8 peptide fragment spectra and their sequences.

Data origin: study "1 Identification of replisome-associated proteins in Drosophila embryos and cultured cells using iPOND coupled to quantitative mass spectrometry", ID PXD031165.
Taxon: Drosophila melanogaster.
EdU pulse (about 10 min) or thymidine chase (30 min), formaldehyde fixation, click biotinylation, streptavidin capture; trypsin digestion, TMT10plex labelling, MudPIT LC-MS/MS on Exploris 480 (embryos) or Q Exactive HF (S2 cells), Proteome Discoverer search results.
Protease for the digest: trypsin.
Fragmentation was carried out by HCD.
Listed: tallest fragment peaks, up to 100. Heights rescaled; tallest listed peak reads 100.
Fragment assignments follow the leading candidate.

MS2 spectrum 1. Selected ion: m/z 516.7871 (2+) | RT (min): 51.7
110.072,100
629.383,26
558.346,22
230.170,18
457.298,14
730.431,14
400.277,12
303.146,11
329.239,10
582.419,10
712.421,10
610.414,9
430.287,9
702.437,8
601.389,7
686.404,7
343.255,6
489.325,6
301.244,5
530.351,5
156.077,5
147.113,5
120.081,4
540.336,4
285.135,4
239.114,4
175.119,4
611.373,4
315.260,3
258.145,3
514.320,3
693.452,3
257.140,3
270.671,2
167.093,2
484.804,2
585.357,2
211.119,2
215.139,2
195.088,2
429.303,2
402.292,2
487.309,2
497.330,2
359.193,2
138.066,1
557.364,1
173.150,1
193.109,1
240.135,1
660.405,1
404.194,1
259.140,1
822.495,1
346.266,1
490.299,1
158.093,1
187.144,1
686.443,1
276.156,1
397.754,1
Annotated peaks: 110.07 is imm H; 120.08 is imm F; 211.12 is TH-CO internal; 230.17 is intact tag; 239.11 is TH internal; 285.14 is y2-H2O; 301.24 is a1; 303.15 is y2; 329.24 is b1; 404.19 is y3; 429.30 is a2; 457.30 is b2; 530.35 is a3; 540.34 is b3-H2O; 558.35 is b3; 601.39 is a4; 611.37 is b4-H2O; 629.38 is b4; 702.44 is a5; 712.42 is b5-H2O; 730.43 is b5
Best candidate: (+229.16)-VQTATHF
Certainty: fairly high, 90%
Elemental formula: C44[13C]4H74N11[15N]O13
Monoisotopic mass: 1031.5603 Da
Intensity explained: 69%

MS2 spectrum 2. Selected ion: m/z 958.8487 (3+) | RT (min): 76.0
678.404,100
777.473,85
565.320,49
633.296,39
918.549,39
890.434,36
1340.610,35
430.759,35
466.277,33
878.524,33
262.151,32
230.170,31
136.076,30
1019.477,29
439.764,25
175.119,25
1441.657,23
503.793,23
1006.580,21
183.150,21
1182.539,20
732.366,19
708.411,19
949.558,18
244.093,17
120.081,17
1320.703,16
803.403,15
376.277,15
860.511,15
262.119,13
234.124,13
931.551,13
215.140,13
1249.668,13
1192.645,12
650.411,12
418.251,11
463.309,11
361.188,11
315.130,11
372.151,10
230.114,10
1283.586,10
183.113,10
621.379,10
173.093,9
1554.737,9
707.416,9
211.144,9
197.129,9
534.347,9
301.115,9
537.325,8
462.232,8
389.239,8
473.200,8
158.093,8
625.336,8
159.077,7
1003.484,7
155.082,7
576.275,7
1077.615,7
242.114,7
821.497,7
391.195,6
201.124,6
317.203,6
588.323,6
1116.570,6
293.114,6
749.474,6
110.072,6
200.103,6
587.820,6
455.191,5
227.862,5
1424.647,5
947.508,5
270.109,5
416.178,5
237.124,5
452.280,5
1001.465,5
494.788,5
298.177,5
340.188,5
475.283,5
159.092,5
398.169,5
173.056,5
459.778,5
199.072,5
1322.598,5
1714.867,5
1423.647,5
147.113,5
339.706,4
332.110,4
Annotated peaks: 120.08 is imm F; 230.17 is intact tag; 234.12 is a2; 262.12 is b2; 361.19 is b3; 376.28 is y1; 459.78 is y7++; 463.31 is y2; 534.35 is y3; 621.38 is y4; 708.41 is y5; 821.50 is y6; 918.55 is y7; 1003.48 is b8; 1116.57 is b9; 1714.87 is b15
Best candidate: NFVVEEERLPISVSDEIPLSSASK(+229.16)
Certainty: fairly high, 90%
Elemental formula: C124[13C]4H209N30[15N]O43
Monoisotopic mass: 2873.5225 Da
Intensity explained: 15%

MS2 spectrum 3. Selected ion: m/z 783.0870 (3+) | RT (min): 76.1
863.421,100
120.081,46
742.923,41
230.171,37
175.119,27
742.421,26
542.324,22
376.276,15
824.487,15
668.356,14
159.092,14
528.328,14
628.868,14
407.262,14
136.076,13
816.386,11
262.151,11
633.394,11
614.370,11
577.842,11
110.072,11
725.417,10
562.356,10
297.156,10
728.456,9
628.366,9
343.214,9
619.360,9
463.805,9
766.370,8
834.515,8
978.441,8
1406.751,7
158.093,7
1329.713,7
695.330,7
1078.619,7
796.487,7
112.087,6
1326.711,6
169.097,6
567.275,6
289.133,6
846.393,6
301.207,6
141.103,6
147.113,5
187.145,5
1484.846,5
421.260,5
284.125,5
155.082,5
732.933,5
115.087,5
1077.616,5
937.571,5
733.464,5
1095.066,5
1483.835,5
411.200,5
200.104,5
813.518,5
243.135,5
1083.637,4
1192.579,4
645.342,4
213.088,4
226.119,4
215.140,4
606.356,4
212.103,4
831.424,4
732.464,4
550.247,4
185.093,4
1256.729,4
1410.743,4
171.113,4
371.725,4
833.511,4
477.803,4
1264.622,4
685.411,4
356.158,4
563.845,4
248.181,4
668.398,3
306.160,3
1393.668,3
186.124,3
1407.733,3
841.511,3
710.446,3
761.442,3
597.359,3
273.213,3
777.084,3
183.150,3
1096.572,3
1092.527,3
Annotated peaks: 112.09 is imm R-NH3; 120.08 is imm F; 141.10 is PA-CO internal; 158.09 is y1-NH3; 169.10 is PA internal; 175.12 is y1; 185.09 is DP-CO internal; 187.15 is TL-CO internal; 200.10 is AQ internal; 213.09 is DP internal; 215.14 is TL internal; 230.17 is intact tag; 243.14 is IE internal; 273.21 is a1; 284.13 is DPA internal; 289.13 is y2-NH3; 297.16 is PAQ internal; 301.21 is b1; 306.16 is y2; 343.21 is b4++; 371.73 is b5++; 411.20 is PAQN internal; 421.26 is b6++; 477.80 is b7++; 542.32 is b8++; 550.25 is y4-NH3; 567.28 is y4; 577.84 is b9++; 619.36 is b10-H2O++; 628.37 is b10++; 628.87 is b10++ 13C; 668.40 is b4-NH3; 695.33 is y5; 725.42 is b5-NH3; 742.42 is b12++; 742.92 is b12++ 13C; 766.37 is y6; 777.08 is p-NH3+++; 813.52 is a6; 824.49 is b6-NH3; 831.42 is y15++; 841.51 is b6; 846.39 is y7-NH3; 863.42 is y7; 937.57 is b7-NH3; 978.44 is y8; 1083.64 is b8; 1192.58 is y10; 1483.84 is b12; 1484.85 is b12 13C
Best candidate: (+229.16)-AIRDGVIEATLDPAQNFMR picked at isotope +1
Certainty: high, 99%
Elemental formula: C99[13C]4H169N28[15N]O31S
Monoisotopic mass: 2345.2365 Da
Intensity explained: 63%

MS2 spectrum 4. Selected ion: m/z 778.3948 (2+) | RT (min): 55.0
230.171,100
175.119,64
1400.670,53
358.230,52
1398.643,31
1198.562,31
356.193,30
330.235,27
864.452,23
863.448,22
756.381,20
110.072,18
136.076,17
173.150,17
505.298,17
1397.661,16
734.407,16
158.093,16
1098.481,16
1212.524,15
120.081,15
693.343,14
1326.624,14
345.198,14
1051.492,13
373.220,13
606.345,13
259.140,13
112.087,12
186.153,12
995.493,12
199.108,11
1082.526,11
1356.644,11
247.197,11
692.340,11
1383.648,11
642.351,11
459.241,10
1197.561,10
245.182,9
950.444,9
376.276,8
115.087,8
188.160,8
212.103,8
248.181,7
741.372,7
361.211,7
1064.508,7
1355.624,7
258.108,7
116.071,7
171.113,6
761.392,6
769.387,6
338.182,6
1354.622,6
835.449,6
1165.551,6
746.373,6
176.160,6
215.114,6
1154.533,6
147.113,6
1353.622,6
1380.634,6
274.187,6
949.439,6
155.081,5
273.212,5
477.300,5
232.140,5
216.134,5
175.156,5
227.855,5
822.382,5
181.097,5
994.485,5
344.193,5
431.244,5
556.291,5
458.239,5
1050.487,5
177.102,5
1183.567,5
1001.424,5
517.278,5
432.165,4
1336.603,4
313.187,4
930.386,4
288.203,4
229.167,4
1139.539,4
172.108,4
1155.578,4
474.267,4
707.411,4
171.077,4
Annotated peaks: 112.09 is imm R-NH3; 120.08 is imm F; 158.09 is y1-NH3; 175.12 is y1; 230.17 is intact tag; 259.14 is y2-NH3; 330.24 is a1; 356.19 is y3-NH3; 358.23 is b1; 373.22 is y3; 474.27 is y4; 477.30 is a2; 505.30 is b2; 606.35 is b3; 692.34 is y6; 693.34 is y6 13C; 734.41 is b4; 769.39 is p-NH3++; 835.45 is a5; 863.45 is b5; 864.45 is b5 13C; 949.44 is y8; 950.44 is y8 13C; 994.49 is b6; 995.49 is b6 13C; 1050.49 is y9; 1051.49 is y9 13C; 1165.55 is b8-NH3; 1197.56 is y10; 1198.56 is y10 13C
Best candidate: (+229.16)-QFTQEMSTPTR picked at isotope +1
Certainty: high, 99%
Elemental formula: C63[13C]4H108N17[15N]O22S
Monoisotopic mass: 1553.7711 Da
Intensity explained: 49%

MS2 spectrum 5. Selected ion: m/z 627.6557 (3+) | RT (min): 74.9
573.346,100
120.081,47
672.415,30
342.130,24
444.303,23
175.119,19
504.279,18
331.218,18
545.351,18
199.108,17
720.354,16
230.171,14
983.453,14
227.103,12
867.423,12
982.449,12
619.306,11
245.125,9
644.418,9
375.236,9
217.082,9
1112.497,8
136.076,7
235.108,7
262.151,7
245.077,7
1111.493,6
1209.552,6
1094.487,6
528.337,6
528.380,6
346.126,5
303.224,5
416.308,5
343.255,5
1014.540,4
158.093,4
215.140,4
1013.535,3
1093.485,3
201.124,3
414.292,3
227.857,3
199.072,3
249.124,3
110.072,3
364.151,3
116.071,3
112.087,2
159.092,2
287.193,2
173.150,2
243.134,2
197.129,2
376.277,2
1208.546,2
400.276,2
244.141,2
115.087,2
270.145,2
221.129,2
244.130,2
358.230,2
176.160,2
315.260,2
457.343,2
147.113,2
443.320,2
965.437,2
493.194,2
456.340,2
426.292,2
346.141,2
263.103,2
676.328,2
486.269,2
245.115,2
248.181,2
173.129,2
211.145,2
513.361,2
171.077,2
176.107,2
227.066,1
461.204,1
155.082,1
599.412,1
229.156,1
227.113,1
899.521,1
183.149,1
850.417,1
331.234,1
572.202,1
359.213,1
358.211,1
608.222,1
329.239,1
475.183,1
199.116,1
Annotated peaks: 112.09 is imm R-NH3; 120.08 is imm F; 158.09 is y1-NH3; 173.13 is IS-CO internal; 175.12 is y1; 197.13 is VP internal; 199.07 is TD-H2O internal; 199.11 is PE-CO internal; 201.12 is IS internal; 215.14 is LE-CO internal; 217.08 is TD internal; 221.13 is FT-CO internal; 227.07 is ED-H2O internal; 227.10 is PE internal; 230.17 is intact tag; 235.11 is DF-CO internal; 243.13 is LE internal; 244.13 is y4-NH3++; 244.14 is y2-H2O; 245.08 is ED internal; 245.13 is y2-NH3; 249.12 is FT internal; 262.15 is y2; 263.10 is DF internal; 303.22 is a1; 331.22 is b1; 342.13 is PED internal; 346.13 is TDE internal; 346.14 is DFT-H2O internal; 358.21 is y3-NH3; 364.15 is DFT internal; 375.24 is y3; 416.31 is a2; 426.29 is b2-H2O; 444.30 is b2; 486.27 is y4-H2O; 493.19 is EDFT internal; 504.28 is y4; 545.35 is a3; 573.35 is b3; 619.31 is y5; 644.42 is a4; 672.42 is b4; 720.35 is y6; 867.42 is y7; 982.45 is y8; 983.45 is y8 13C; 1013.54 is b7; 1014.54 is b7 13C; 1093.49 is y9-H2O; 1094.49 is y9-H2O 13C; 1111.49 is y9; 1112.50 is y9 13C; 1208.55 is y10; 1209.55 is y10 13C
Best candidate: (+229.16)-TLEVPEDFTDEISR picked at isotope +1
Certainty: high, 99%
Elemental formula: C79[13C]4H131N18[15N]O30
Monoisotopic mass: 1878.9414 Da
Intensity explained: 85%

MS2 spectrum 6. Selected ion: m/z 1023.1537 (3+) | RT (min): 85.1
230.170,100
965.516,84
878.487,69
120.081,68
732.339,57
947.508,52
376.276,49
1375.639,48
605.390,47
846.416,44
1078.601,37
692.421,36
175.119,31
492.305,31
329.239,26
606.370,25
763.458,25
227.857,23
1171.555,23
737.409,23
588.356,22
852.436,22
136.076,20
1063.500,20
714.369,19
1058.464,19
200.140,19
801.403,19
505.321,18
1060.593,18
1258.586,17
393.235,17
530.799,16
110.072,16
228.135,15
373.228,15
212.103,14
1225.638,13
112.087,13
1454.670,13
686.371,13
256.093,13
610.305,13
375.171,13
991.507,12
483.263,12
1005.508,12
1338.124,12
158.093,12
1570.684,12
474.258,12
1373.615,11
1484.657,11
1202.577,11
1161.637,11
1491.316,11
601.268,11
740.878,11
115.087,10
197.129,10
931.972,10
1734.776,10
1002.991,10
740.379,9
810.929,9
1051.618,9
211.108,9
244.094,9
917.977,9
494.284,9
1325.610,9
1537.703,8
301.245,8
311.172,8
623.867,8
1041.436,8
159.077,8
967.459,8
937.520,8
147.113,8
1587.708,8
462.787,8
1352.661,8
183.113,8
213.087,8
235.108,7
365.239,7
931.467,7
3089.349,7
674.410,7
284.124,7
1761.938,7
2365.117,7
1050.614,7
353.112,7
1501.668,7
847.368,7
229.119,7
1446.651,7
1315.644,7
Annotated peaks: 112.09 is imm R-NH3; 120.08 is imm F; 136.08 is imm Y; 158.09 is y1-NH3; 175.12 is y1; 230.17 is intact tag; 365.24 is a1; 393.24 is b1; 494.28 is b2; 601.27 is y5-NH3; 610.31 is b8++; 686.37 is a4; 714.37 is b4; 732.34 is y6; 740.38 is b10++; 740.88 is b10++ 13C; 801.40 is b5; 846.42 is b12++; 847.37 is y7; 931.47 is b14++; 931.97 is b14++ 13C; 1041.44 is y9-NH3; 1058.46 is y9; 1063.50 is b7; 1202.58 is b8-NH3; 1258.59 is y21++; 1315.64 is b9-NH3; 1375.64 is y12; 1570.68 is y14-NH3; 1587.71 is y14; 1734.78 is y15
Best candidate: (+229.16)-YTGYSFDRLFPDGLFPNDNNQNSR picked at isotope +1
Certainty: high, 99%
Elemental formula: C134[13C]4H197N36[15N]O43
Monoisotopic mass: 3065.4471 Da
Intensity explained: 37%

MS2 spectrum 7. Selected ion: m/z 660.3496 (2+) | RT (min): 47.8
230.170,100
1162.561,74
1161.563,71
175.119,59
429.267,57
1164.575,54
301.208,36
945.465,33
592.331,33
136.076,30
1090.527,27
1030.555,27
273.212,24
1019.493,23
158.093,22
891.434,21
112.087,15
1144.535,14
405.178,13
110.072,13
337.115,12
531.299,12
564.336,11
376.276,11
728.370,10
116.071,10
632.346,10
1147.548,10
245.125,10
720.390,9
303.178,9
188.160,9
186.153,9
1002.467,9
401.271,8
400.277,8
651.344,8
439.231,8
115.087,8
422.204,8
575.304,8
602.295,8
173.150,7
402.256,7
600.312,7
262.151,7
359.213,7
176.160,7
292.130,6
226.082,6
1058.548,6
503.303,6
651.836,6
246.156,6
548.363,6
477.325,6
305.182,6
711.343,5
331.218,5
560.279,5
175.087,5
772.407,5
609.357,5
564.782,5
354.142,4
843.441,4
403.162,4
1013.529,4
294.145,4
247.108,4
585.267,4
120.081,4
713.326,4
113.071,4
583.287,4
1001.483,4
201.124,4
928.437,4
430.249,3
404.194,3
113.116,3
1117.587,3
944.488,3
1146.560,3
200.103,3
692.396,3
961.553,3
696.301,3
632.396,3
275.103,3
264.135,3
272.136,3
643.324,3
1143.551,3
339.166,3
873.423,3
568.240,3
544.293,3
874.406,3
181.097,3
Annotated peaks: 112.09 is imm R-NH3; 136.08 is imm Y; 158.09 is y1-NH3; 175.12 is y1; 230.17 is intact tag; 245.13 is y2-NH3; 262.15 is y2; 273.21 is a1; 301.21 is b1; 339.17 is D(-18.01)QL internal; 354.14 is QD(-18.01)Q internal; 401.27 is a2; 429.27 is b2; 564.34 is a3; 575.30 is b3-NH3; 583.29 is y5-NH3; 592.33 is b3; 600.31 is y5; 651.34 is p-H2O++; 651.84 is p-NH3++; 692.40 is a4; 711.34 is y6-NH3; 720.39 is b4; 728.37 is y6; 873.42 is y7-H2O; 874.41 is y7-NH3; 891.43 is y7; 928.44 is b6-NH3; 945.47 is b6; 1001.48 is y8-H2O; 1002.47 is y8-NH3; 1019.49 is y8; 1030.56 is a7; 1058.55 is b7
Best candidate: (+229.16)-AQYQD(-18.01)QLSR
Certainty: fairly high, 90%
Elemental formula: C54[13C]4H91N16[15N]O18
Monoisotopic mass: 1318.6833 Da
Intensity explained: 51%

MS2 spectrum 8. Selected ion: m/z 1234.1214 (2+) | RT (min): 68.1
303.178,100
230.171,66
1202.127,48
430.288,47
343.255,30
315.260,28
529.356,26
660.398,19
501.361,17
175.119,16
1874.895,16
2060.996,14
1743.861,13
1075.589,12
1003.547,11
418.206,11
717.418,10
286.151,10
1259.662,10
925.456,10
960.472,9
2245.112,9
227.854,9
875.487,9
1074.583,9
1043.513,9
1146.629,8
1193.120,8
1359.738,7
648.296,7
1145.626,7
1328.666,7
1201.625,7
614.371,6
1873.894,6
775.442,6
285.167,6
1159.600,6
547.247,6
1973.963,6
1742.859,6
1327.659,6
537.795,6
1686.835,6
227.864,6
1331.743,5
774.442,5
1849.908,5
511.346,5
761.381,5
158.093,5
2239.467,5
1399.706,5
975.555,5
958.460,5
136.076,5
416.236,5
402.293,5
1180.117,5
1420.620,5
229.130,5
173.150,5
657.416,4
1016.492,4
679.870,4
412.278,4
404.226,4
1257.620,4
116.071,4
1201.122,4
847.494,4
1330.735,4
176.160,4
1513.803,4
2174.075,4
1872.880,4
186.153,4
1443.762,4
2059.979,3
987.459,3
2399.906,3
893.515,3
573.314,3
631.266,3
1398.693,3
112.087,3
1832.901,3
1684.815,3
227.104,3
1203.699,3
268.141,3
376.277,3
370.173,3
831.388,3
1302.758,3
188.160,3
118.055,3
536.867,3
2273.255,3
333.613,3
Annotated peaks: 112.09 is imm R-NH3; 158.09 is y1-NH3; 175.12 is y1; 230.17 is intact tag; 285.17 is y2-H2O; 286.15 is y2-NH3; 303.18 is y2; 315.26 is a1; 343.26 is b1; 402.29 is a2; 412.28 is b2-H2O; 418.21 is y3; 430.29 is b2; 501.36 is a3; 511.35 is b3-H2O; 529.36 is b3; 547.25 is y4; 631.27 is y5-NH3; 648.30 is y5; 660.40 is b4; 717.42 is b5; 761.38 is y6; 774.44 is b6; 775.44 is b6 13C; 847.49 is a7; 875.49 is b7; 960.47 is y8; 975.56 is a8; 1003.55 is b8; 1043.51 is y9-CH4SO; 1074.58 is b9; 1075.59 is b9 13C; 1145.63 is b10; 1146.63 is b10 13C; 1201.12 is p-CH4SO++; 1201.63 is p-CH4SO++ 13C; 1202.13 is p-CH4SO++ 13C2; 1259.66 is b11; 1327.66 is y12-CH4SO; 1328.67 is y12-CH4SO 13C; 1398.69 is y13-CH4SO; 1399.71 is y13-CH4SO 13C; 1872.88 is y18-CH4SO; 1873.89 is y18-CH4SO 13C; 1874.90 is y18-CH4SO 13C2
Best candidate: (+229.16)-ISVMGGTQAANVM(+15.99)AQITEDQR picked at isotope +2
Certainty: high, 99%
Elemental formula: C98[13C]4H174N29[15N]O36S2
Monoisotopic mass: 2464.2253 Da
Intensity explained: 71%